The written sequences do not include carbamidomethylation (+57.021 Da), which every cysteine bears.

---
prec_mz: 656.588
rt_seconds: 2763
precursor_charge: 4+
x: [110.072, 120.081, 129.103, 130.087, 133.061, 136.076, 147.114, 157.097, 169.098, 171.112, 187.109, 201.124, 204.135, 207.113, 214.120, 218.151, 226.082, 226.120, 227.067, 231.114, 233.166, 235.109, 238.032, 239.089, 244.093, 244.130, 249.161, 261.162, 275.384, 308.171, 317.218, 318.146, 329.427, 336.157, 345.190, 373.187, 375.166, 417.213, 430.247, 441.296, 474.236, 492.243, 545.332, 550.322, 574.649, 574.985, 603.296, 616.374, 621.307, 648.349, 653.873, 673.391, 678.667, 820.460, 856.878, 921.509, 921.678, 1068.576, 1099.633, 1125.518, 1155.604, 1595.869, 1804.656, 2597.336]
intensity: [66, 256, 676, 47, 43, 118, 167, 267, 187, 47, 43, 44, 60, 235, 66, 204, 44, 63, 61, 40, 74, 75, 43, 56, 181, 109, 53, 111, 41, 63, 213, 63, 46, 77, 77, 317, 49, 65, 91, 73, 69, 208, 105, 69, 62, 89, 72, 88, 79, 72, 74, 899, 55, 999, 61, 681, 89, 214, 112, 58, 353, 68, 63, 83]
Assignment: [Acetyl]-KDVLGWGENDRGVSFTFGAEVVAK 0.90
Modifications: acetylation on the N-terminus
Share of listed intensity explained: 68%
Source protein: Serine/threonine-protein phosphatase PP1-gamma catalytic subunit (PPP1CC, P36873)
Stretches of unproven order: D2-V13, E20-V21
Fragment ions:
ion	m/z
Imm-F	120.081
y1-H2O	129.103
y1-NH3	130.087
y1	147.114
GV internal	157.097
VS-H2O internal	169.098
b1	171.112
VS internal	187.109
y2-NH3	201.124
SF-CO internal	207.113
y2	218.151
EN-H2O internal	226.082
GVS-H2O internal	226.120
SF internal	235.109
EN internal	244.093
GVS internal	244.130
y3	317.218
SFT-H2O internal	318.146
SFT internal	336.157
y5	545.332
y6	616.374
y7	673.391
y8	820.460
y9	921.509
y10	1068.576
y11	1155.604

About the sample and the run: Sample species: Homo sapiens. The technique used to fragment the peptides was HCD.